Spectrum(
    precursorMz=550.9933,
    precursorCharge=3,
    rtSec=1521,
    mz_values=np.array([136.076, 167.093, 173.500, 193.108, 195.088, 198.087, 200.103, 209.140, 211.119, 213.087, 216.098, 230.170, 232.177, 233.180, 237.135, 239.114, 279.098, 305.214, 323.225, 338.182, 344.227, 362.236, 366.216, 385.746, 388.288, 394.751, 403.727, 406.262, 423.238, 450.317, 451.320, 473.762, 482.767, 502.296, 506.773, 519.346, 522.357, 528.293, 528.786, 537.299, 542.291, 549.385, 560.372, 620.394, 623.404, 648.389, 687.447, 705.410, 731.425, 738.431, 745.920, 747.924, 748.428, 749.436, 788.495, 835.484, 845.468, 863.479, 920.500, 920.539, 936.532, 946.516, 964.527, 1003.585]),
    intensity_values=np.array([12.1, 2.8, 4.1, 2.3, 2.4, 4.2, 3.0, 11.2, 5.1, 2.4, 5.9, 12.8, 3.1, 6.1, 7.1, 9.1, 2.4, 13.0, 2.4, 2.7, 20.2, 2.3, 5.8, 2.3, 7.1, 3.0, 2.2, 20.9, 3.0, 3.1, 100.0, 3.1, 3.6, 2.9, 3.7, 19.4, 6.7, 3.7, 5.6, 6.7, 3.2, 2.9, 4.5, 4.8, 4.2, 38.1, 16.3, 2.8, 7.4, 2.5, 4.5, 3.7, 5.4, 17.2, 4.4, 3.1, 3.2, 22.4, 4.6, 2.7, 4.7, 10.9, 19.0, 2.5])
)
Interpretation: [+304.2071]-TLETNTHVK[+304.2071], 0.99
PTMs: a TMTpro tag on the N-terminus and a TMTpro tag on K9
Formula: C60[13C]14H125N15[15N]4O22
Mass error: -1.0 ppm
Cleavages seen: 7 of 8
Organism: Rattus norvegicus
Stretches of unproven order: H7-V8
Ion assignments: int. TN-H2O 198.087; int. HV-CO 209.140; int. TH-CO 211.119; int. TN 216.098; int. HV 237.135; int. TH 239.114; intact tag 305.214; int. THV 338.182; y3++ 344.227; y4-H2O++ 385.746; y4++ 394.751; b1+ 406.262; y1+ 451.320; y6++ 502.296; b2+ 519.346; b7-H2O++ 542.291; a3+ 620.394; b3+ 648.389; y3+ 687.447; b4-H2O+ 731.425; b4+ 749.436; y4+ 788.495; a5+ 835.484; b5-H2O+ 845.468; b5+ 863.479; a6+ 936.532; b6-H2O+ 946.516; b6+ 964.527; y6+ 1003.585

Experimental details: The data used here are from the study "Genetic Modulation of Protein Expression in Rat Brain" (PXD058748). Species: Rattus norvegicus. Sample conditions: material: whole brain. Proteins were cut into peptides with trypsin. MS/MS on Orbitrap Fusion, fragmentation by HCD.